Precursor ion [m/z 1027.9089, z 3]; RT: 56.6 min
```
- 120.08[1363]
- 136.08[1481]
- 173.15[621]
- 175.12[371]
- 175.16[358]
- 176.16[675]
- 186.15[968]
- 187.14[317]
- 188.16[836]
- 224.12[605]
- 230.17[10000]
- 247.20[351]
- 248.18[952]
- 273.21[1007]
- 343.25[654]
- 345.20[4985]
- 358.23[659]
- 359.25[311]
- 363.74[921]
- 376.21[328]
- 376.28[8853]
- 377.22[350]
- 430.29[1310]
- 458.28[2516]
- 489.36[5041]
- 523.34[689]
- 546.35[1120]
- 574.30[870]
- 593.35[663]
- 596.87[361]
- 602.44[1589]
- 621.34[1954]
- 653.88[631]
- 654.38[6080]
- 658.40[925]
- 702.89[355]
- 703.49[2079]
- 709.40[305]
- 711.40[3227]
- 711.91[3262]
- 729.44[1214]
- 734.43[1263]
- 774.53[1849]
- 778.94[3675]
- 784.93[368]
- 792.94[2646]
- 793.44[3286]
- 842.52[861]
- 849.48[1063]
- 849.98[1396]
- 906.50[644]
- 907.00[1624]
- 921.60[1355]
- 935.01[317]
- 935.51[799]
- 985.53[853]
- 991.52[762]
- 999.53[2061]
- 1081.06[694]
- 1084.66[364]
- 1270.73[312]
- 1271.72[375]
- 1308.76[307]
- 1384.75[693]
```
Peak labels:
376.28	y1
489.36	y2
602.44	y3
703.49	y4
774.53	y5
921.60	y6
1084.66	y7
1270.73	y9
345.20	b1
458.28	b2
621.34	b3
734.43	b4
546.35	b5^2
596.87	b6^2
654.38	b7^2
711.40	b8^2
792.94	b9^2
849.48	b10^2
906.50	b11^2
935.01	b12^2
999.53	b13^2
1081.06	b14^2
359.25	y1-NH3
702.89	b8-NH3^2
430.29	a2
593.35	a3
120.08	imm F
136.08	imm Y
230.17	intact tag
711.91	b8^2+i
793.44	b9^2+i
849.98	b10^2+i
Best candidate: [+229.1629]-DLYLK[+229.1629]TDNYINGEYFATIIK[+229.1629], 0.99
Matched intensity: 75% | Bond coverage: 19 of 19 | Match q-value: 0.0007 | Species: Mus musculus

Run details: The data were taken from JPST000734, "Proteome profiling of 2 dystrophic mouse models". The sample was sourced from Mus musculus. Sample conditions: strain: C57BL/6 background; material: tibialis anterior muscle; health: mixed: healthy and Duchenne muscular dystrophy models; multiplexed genotypes: wild type, mdx, mdx52 (3 mice each); fraction: IEF fraction 50. The protein sample was treated with trypsin for digestion. Run on Q Exactive, fragmented with HCD.